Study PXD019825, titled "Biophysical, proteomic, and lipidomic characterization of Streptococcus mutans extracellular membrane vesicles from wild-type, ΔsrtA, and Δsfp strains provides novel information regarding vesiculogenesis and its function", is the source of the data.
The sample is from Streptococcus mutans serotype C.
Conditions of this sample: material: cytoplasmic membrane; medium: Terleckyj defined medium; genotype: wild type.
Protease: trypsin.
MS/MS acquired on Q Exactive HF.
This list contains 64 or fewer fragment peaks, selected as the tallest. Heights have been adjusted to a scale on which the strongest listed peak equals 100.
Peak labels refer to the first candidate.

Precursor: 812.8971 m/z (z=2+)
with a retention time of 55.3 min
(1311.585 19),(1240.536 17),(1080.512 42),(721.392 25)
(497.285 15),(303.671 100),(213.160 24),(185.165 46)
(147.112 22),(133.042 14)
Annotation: y1 +K at 147.112 | y7 at 721.392 | y11 at 1080.512 | y12 +C[+57.0215] at 1240.536 | y13 +A at 1311.585 | b2 +VL at 213.160 | a2 at 185.165 | imm(C(cam)) at 133.042
Candidates, best first: {"VLTAC[+57.0215]GNGMGSSMVIK": "90%"}
Molecular formula: C66H117N19O22S3
Mass error: +0.8 ppm
Explained intensity: 65%
Backbone bonds with an ion: 6 of 15
Source protein: PTS sugar transporter subunit IIB (rmpB, Q93DB0)
Residues: 4-19
Species: Streptococcus mutans
Observed mass: 1623.780 Da
Order taken from the database: V1-L2, G6-M9, G10-I15